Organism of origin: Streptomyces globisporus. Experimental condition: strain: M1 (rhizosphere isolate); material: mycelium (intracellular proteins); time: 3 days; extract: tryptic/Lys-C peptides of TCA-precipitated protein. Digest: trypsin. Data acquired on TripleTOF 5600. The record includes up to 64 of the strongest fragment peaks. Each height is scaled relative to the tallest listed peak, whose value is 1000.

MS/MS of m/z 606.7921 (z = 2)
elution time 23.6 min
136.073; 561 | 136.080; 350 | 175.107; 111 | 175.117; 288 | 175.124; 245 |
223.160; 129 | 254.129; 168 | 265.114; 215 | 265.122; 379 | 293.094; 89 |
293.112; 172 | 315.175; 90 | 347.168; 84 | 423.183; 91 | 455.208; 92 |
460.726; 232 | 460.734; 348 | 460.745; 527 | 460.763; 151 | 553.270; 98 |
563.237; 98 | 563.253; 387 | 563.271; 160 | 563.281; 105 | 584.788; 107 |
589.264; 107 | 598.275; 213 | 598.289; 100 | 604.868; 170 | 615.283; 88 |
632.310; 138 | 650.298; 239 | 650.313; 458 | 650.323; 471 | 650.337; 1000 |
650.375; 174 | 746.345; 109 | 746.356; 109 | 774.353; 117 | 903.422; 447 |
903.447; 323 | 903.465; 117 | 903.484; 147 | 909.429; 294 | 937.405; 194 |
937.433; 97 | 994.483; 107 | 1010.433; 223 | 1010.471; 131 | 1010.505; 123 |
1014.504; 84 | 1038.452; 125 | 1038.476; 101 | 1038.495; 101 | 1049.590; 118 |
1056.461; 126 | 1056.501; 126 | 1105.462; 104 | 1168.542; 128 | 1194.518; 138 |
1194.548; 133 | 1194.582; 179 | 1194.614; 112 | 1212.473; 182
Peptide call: YENRPGGYTR (99%)
Precursor mass error: +1.1 ppm
Intensity explained: 31%
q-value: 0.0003
Source protein: Large ribosomal subunit protein bL17 (rplQ, A0A2U8NMD8)
Neutral mass: 1211.570 Da
Fragment assignments:
136.073,Y immonium
175.117,y1
265.122,a2
293.112,b2
460.734,y8 2+
553.270,y5
563.253,b4
598.275,precursor-NH3 2+
632.310,y6-H2O
650.323,y6
746.356,a7
774.353,b7
903.447,y8-NH3
937.405,b8
1038.452,b9